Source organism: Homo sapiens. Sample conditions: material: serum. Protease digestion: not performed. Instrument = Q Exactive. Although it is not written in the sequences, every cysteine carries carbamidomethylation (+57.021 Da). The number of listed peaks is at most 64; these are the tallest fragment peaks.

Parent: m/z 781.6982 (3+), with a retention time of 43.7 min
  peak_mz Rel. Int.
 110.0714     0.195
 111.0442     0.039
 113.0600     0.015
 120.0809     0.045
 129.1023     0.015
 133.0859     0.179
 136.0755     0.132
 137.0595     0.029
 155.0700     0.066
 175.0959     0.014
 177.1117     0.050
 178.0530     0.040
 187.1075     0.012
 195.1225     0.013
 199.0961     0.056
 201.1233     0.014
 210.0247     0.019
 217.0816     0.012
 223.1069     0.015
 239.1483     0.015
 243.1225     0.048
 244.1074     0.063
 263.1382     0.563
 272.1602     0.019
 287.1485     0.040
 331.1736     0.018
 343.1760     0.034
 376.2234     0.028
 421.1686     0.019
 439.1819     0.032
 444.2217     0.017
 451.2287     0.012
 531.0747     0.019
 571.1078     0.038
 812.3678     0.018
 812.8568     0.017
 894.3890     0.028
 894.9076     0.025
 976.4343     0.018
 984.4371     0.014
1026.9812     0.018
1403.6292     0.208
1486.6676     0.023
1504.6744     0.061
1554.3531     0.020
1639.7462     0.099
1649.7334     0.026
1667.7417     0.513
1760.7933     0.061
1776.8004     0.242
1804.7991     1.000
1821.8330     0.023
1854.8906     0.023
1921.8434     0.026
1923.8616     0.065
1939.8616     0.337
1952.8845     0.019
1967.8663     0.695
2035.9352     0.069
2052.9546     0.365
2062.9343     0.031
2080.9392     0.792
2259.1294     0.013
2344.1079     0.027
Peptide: [-17.0265]-QDRFFTREPQDTYHYLPF
Match probability: 0.90
Other contenders: n/a
PTMs: cyclisation to pyroglutamate on the N-terminus
Calculated mass: 2342.0756 Da
Matched intensity: 80%
Bond coverage: 6 of 17
Source protein: Clusterin (CLU, P10909)
Position in protein: 192-209
Organism: Homo sapiens
Observed mass: 2342.073 Da
Matched peaks: 263.1382 -> y2, 376.2234 -> y3, 1403.6292 -> b11, 1504.6744 -> b12, 1667.7417 -> b13, 1804.7991 -> b14, 1967.8663 -> b15, 984.4371 -> b15²⁺, 2080.9392 -> b16, 1486.6676 -> b12-H2O, 1649.7334 -> b13-H2O, 894.3890 -> b14-NH3²⁺, 2062.9343 -> b16-H2O, 1639.7462 -> a13, 1776.8004 -> a14, 1939.8616 -> a15, 2052.9546 -> a16, 217.0816 -> internal-DT, 110.0714 -> imm. H, 120.0809 -> imm. F, 136.0755 -> imm. Y